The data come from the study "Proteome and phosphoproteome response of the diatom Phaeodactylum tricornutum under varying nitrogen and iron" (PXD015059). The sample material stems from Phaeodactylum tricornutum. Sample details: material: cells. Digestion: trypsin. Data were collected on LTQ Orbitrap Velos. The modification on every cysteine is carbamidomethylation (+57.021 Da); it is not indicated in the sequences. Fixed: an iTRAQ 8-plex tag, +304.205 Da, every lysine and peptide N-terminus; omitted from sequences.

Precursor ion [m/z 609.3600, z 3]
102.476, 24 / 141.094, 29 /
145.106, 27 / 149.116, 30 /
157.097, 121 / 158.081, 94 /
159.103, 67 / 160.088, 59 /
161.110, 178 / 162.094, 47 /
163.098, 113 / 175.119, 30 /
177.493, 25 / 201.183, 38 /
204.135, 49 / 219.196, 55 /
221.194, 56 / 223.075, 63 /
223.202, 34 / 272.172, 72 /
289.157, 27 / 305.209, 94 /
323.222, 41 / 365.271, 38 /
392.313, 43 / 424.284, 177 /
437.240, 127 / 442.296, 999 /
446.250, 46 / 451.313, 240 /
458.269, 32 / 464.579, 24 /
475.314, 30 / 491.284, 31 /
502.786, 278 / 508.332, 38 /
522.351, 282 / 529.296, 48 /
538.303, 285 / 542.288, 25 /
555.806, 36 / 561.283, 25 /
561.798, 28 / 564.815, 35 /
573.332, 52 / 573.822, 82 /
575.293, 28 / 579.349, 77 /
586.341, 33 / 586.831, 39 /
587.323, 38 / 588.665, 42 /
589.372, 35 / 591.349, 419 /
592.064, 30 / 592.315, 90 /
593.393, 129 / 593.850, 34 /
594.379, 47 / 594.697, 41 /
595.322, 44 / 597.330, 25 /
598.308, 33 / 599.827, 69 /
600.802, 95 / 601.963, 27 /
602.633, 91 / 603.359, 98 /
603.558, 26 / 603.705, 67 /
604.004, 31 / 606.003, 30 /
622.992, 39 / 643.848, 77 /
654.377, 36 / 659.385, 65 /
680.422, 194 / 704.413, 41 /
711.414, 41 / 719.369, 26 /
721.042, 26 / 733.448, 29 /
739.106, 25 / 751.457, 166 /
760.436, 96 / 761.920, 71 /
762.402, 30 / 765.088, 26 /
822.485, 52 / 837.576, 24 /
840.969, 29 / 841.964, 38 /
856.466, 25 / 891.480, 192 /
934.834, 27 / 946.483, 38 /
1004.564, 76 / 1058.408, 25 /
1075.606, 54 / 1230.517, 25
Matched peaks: {"451.313": "y1", "522.351": "y2", "593.393": "y3", "680.422": "y4", "751.457": "y5", "822.485": "y6", "475.314": "b2", "589.372": "b3", "891.480": "b7", "1004.564": "b8", "1075.606": "b9", "733.448": "y5-H2O", "603.359": "p-H2O+++", "305.209": "cleaved tag"}
Leading candidate: AVNSGTGLAASAAK (secure, 99%)
Mods: only the fixed ones
Formula: C64[13C]14H136N22[15N]2O25
Monoisotopic mass: 1825.0519 Da
Error: +3.4 ppm
Bonds covered: 9 of 13
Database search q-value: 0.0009
Precursor neutral mass: 1825.058 Da